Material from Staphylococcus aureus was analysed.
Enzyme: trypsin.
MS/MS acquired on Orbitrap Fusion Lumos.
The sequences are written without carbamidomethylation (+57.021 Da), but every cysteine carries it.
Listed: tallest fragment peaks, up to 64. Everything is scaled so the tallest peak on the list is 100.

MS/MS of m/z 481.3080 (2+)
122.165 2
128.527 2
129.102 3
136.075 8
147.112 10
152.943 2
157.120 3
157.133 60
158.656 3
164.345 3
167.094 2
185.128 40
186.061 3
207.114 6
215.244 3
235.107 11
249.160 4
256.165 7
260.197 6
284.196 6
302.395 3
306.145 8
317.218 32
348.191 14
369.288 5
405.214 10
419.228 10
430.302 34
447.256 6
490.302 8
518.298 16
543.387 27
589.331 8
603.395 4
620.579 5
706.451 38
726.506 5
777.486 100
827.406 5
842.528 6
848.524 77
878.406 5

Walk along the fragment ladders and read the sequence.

Precursor neutral mass is 960.601 Da (m/z 481.3080, charge state 2+).

y series, read from the C-terminus, starting from water plus a proton (19.018):
y1 147.112: +128.094 = K
y2 260.197: +113.085 = L/I
y3 317.218: +57.021 = G
y4 430.302: +113.084 = L/I
y5 543.387: +113.085 = L/I
y6 706.451: +163.064 = Y
y7 777.486: +71.035 = A
y8 848.524: +71.038 = A
What is left from the last y ion to MH+: 113.08 = L/I

Here is the b series, read from the N-terminus and starting from a proton (1.007):
b2 185.128: +184.121 = a gap (could be A + L/I, in either order)
b3 256.165: +71.037 = A
b4 419.228: +163.063 = Y

This spectrum was matched to LAAYIIGIK, which has a computed mass of 960.601 Da. The ladders do not distinguish L from I.

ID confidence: 0.99
Fragment assignments:
  147.112 y1
  260.197 y2
  317.218 y3
  430.302 y4
  543.387 y5
  706.451 y6
  777.486 y7
  848.524 y8
  185.128 b2
  256.165 b3
  419.228 b4
  129.102 y1-H2O
  157.133 a2
  207.114 int. AY-CO
  235.107 int. AY
  284.196 int. IIG
  306.145 int. AAY
  348.191 int. AYI
  136.075 immonium Y